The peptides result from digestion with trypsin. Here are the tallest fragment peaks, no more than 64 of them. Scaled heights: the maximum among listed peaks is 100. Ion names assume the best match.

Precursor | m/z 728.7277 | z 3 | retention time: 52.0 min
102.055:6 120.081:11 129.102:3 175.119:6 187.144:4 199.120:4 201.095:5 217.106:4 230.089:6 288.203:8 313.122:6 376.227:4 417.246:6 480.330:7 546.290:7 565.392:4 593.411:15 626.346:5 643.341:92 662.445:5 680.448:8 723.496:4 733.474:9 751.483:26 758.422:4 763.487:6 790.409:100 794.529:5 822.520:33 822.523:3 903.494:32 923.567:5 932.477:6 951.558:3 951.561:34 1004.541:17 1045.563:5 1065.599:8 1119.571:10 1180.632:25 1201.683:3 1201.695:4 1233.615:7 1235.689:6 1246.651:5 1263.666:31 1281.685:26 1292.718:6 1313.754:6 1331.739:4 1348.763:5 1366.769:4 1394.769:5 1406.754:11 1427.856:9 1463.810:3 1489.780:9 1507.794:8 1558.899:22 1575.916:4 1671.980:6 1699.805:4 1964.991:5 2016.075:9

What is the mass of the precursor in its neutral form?
Applying (m/z − 1.00728) × 3 yields 2183.161 Da.

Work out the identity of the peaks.
y1 = 175.119; y2 = 288.203; y3 = 417.246; y4 = 546.290; y5 = 643.341; y6 = 790.409; y7 = 903.494; y8 = 1004.541; y9 = 1119.571; y10 = 1233.615; b4 = 480.330; b5 = 593.411; b6 = 680.448; b7 = 751.483; b8 = 822.520; b9 = 951.561; b10 = 1065.599; b11 = 1180.632; b12 = 1281.685; b13 = 1394.769; b7-H2O = 733.474; b12-H2O = 1263.666; a8 = 794.529; a9 = 923.567; a13 = 1366.769; immonium E = 102.055; immonium F = 120.081

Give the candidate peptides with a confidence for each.
- RPLLISAAENDTIFPEELR	99%

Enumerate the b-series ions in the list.
b4, b5, b6, b7, b8, b9, b10, b11, b12 and b13.

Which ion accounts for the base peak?
The peak at m/z 790.409 is y6: the last 6 residues (FPEELR), charge 1+.